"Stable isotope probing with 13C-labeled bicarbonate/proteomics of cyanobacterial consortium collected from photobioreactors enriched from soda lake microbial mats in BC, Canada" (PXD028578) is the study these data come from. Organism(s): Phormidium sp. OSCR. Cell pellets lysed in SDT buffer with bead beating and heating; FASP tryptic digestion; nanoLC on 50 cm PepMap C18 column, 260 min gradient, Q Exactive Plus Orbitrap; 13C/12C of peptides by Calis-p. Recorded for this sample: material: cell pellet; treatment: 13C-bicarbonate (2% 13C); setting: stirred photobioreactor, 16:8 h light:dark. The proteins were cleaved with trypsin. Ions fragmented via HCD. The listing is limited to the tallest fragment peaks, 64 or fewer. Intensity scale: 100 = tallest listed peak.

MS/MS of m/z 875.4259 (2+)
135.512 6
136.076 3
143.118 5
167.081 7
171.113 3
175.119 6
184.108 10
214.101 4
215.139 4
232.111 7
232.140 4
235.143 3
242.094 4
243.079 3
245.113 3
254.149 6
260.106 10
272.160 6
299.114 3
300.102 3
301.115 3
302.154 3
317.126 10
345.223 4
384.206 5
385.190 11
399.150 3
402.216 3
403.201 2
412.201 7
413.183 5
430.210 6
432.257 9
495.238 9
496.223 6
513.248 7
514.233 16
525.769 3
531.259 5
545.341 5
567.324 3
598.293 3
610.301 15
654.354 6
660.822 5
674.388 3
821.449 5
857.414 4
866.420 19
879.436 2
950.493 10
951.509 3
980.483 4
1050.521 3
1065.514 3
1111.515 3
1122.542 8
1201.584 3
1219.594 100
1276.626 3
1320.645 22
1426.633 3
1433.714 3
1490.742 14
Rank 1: QMGLTPGDEFEISLGR
Confidence: 0.99
Could also be: none
PTMs: none
Calculated mass: 1748.8403 Da
Precursor error: -1.8 ppm
Explained intensity: 76%
Order not fixed by the main ion series: Q1-M2
Fragment matches: 1219.594 = y11, 1320.645 = y12, 866.420 = precursor-H2O^2, 514.233 = b5-NH3, 610.301 = y11^2, 1490.742 = y14, 950.493 = y8, 317.126 = b3, 260.106 = b2, 432.257 = y4, 1122.542 = y10, 513.248 = b5-H2O, 232.111 = a2, 412.201 = b4-H2O, 175.119 = y1, 272.160 = int GLT, 430.210 = b4, 254.149 = int GLT-H2O, 531.259 = b5, 413.183 = b4-NH3, 660.822 = y12^2, 545.341 = y5, 821.449 = y7, 143.118 = int GL-CO, 242.094 = b2-H2O, 232.140 = y2, 215.139 = int LT, 345.223 = y3, 674.388 = y6, 171.113 = int GL, 243.079 = b2-NH3, 302.154 = int MGL, 399.150 = int PGDE, 300.102 = b3-NH3, 1065.514 = y9, 1433.714 = y13, 402.216 = a4, 299.114 = b3-H2O, 1201.584 = y11-H2O, 403.201 = int MGLT